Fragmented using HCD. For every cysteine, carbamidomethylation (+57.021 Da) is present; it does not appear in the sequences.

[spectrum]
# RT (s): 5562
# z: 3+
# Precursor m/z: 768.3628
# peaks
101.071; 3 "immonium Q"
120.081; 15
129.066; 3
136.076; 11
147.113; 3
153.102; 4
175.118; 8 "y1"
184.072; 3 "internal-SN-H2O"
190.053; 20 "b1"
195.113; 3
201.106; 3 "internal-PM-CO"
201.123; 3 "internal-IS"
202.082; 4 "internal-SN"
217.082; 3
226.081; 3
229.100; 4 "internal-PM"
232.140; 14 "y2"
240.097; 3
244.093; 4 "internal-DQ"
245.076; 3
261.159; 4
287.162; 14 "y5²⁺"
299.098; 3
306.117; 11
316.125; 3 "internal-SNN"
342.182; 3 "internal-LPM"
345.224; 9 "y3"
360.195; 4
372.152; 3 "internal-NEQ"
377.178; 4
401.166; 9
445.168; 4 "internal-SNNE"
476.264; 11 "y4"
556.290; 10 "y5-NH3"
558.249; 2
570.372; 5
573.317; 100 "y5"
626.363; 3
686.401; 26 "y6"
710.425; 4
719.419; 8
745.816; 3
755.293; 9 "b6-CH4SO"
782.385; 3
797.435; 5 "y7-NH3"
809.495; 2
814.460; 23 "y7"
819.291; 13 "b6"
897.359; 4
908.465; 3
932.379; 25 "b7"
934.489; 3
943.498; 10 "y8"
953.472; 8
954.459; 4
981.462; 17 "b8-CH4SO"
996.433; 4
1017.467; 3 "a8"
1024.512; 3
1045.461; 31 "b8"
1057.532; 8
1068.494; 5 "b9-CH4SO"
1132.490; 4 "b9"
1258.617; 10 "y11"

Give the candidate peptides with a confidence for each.
[Acetyl]-M[Oxidation]DDQRDLISNNEQLPMLGR
Conf.: confident